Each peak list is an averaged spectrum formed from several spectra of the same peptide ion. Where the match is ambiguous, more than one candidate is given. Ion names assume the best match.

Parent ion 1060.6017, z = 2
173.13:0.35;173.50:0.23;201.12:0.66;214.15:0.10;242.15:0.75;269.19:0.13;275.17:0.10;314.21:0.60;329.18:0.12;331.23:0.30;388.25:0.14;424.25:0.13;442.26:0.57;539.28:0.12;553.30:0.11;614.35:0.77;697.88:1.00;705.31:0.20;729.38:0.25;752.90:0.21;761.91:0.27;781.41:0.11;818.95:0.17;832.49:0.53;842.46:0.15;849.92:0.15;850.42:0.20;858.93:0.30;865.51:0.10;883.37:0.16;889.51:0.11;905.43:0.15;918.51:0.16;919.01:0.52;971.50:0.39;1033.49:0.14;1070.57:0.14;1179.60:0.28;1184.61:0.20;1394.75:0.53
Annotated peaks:
275.17,y2
314.21,internal-SLL
388.25,y3
424.25,internal-PLNV
553.30,internal-PLNVE
614.35,y5
697.88,y12(2+)
729.38,y6
842.46,y7
971.50,y8
1070.57,y9
1184.61,y10
1394.75,y12
Candidates, best first: {"VNKSLLAPLNVELDPEIQK": "99%"}
Chemical formula: C95H162N24O30
Calculated monoisotopic mass: 2119.1889 Da
Intensity explained: 39%
Taxon: Homo sapiens
Residues whose order the peaks leave open: V1-A7, P8-L9, P15-E16, Q18-K19

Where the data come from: In terms of species, the sample is from Homo sapiens. Fragment ions were generated by HCD.